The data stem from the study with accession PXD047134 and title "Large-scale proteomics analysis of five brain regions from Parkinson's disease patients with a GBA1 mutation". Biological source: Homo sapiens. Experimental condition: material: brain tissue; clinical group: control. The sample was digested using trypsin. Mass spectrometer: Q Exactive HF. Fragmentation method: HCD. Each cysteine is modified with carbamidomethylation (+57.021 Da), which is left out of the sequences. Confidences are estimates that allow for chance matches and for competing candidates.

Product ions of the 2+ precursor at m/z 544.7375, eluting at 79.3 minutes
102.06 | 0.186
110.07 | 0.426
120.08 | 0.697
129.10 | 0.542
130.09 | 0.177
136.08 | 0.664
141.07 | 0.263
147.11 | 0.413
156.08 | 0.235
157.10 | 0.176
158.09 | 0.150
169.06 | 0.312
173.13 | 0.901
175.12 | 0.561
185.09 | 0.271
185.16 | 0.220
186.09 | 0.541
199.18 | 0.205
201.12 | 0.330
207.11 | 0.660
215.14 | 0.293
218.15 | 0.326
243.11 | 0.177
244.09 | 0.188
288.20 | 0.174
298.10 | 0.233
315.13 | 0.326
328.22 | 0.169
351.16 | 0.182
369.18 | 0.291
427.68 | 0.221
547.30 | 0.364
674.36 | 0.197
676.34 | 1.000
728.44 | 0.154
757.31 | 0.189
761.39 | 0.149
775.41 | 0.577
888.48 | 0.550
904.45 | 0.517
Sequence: SFPSYYTSH [about even]
Fragment ions:
| m/z | ion |
|---|---|
| 110.07 | H immonium |
| 120.08 | F immonium |
| 136.08 | Y immonium |
| 156.08 | y1 |
| 207.11 | a2 |
| 243.11 | y2 |
| 427.68 | y7++ |
| 757.31 | y6 |